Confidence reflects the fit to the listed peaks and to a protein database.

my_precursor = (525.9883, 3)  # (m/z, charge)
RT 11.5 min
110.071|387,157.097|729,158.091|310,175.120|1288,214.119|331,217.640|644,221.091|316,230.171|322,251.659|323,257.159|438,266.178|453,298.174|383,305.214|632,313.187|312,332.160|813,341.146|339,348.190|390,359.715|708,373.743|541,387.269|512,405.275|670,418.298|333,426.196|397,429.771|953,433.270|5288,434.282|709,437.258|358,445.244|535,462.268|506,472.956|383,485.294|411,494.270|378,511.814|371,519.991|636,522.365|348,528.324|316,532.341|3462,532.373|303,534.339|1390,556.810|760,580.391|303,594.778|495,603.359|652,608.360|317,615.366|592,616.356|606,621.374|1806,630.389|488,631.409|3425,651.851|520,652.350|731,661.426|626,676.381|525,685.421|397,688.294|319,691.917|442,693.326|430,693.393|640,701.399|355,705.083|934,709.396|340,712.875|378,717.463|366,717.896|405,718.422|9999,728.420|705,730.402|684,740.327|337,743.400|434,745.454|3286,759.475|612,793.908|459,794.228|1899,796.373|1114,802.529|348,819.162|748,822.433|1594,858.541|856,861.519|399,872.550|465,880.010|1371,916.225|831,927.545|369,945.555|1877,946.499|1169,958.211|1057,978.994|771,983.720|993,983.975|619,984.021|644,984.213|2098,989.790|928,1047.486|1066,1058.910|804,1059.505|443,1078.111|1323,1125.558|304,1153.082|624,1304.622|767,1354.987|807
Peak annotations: 158.091 [y(1)-NH3]; 175.120 [y(1)]; 214.119 [int VN]; 257.159 [y(2)-NH3]; 298.174 [int IPS]; 305.214 [intact tag]; 313.187 [int VVN]; 332.160 [int PSF]; 348.190 [int SFI]; 359.715 [y(6) 2+]; 387.269 [y(3)]; 405.275 [a(1)]; 433.270 [b(1)]; 445.244 [int IPSF]; 519.991 [precursor-H2O 3+]; 532.341 [b(2)]; 534.339 [y(4)]; 603.359 [y(5)-H2O]; 621.374 [y(5)]; 631.409 [b(3)]; 701.399 [y(6)-NH3]; 718.422 [y(6)]; 728.420 [b(4)-NH3]; 745.454 [b(4)]; 858.541 [b(5)]; 927.545 [y(8)-H2O]; 945.555 [y(8)]
Interpretation: (+304.21)-QVVNIPSFIVR
ID confidence: 0.99
Could also be: -
Modified residues: a TMTpro tag on the N-terminus
Theoretical neutral mass: 1574.9469 Da
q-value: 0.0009
Protein's organism: Homo sapiens
Order not fixed by the main ion series: I9-V10

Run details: Sample source (organism): Homo sapiens. Conditions of this sample: run type: fraction series; material: spinal cord tissue; extract: high-pH reversed-phase peptide fraction; fraction: 24. Protease: trypsin. Peptides were fragmented with HCD and the spectra were recorded on Orbitrap Astral.